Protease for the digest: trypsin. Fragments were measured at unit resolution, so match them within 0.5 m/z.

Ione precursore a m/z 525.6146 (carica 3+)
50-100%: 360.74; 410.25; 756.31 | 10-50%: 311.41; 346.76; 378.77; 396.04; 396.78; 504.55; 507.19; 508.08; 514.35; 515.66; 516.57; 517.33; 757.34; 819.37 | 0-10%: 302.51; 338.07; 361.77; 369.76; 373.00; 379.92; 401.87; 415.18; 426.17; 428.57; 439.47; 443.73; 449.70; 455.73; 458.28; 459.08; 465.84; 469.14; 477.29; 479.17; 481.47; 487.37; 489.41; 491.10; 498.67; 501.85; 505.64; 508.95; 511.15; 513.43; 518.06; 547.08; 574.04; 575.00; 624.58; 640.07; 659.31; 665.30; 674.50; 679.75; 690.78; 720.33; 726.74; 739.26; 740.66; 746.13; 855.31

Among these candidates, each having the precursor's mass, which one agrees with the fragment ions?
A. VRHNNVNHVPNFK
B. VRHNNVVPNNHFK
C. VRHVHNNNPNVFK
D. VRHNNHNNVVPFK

VRHNNVVPNNHFK, labeled B.

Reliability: confident
Annotated peaks:
ion	m/z
b6²⁺	360.74
b7²⁺	410.25
y6	756.31
b4	507.19
y6 isotope	757.34
y6²⁺	378.77
b9²⁺	515.66
b5²⁺	311.41
b7	819.37
y7	855.31
y7²⁺	428.57
b6	720.33
y5	659.31